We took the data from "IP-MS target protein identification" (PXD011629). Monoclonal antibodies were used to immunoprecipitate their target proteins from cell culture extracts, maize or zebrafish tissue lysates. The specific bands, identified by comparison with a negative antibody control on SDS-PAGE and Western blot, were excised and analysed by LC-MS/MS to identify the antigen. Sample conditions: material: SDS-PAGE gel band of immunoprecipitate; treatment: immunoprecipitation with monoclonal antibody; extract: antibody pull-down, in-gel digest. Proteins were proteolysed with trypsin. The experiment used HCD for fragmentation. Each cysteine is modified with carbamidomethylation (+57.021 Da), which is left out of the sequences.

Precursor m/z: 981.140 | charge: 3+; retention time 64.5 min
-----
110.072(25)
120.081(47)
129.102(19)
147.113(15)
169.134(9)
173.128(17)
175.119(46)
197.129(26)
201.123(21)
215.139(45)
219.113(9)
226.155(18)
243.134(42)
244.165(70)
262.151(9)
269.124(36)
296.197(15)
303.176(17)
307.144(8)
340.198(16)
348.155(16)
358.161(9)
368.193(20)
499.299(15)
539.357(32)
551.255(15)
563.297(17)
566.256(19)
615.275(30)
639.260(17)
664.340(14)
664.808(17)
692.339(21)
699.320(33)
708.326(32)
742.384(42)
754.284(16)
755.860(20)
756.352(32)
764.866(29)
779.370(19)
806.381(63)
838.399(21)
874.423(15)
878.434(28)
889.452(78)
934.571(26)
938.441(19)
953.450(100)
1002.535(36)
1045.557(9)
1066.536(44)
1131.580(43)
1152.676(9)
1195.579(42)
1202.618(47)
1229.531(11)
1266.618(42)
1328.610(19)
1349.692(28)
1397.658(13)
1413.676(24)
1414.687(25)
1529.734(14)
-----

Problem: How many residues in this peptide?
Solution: Length: 24 residues.

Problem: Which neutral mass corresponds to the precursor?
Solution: 2940.398 Da, i.e. (m/z − 1.00728) × 3.

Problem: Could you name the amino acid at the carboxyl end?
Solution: R, that is, arginine.

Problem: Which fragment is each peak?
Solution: 175.119 = y1 +R | 303.176 = y2 +Q | 563.297 = y4 +M(ox)L | 692.339 = y5 +E | 806.381 = y6 +N | 1066.536 = y8 +LF | 1195.579 = y9 +E | 1266.618 = y10 +A | 1413.676 = y11 +F | 243.134 = b2 +LE | 358.161 = b3 +D | 615.275 = b10^2 | 1328.610 = b11 +V | 664.808 = b11^2 | 708.326 = b12^2 +S | 764.866 = b13^2 +L | 838.399 = b14^2 +F | 938.441 = b16^2 +AE | 499.299 = y4-64 | 742.384 = y6-64 | 889.452 = y7-64 | 1002.535 = y8-64 | 1131.580 = y9-64 | 1202.618 = y10-64 | 1349.692 = y11-64 | 699.320 = b12-18^2 | 755.860 = b13-18^2 | 756.352 = b13-17^2 | 215.139 = a2 | 173.128 = int SL-28 | 201.123 = int SL | 219.113 = int FA | 348.155 = int FAE | 110.072 = imm(H) | 120.081 = imm(F) | 1414.687 = y11 iso1

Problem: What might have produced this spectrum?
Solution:
* LEDNKEHSFEVSLFAELFNEM(ox)LQR: almost certain

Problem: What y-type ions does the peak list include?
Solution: y1, y2, y4, y5, y6, y8, y9, y10 and y11.

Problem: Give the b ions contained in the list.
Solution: b2, b3, b10, b11, b12, b13, b14 and b16.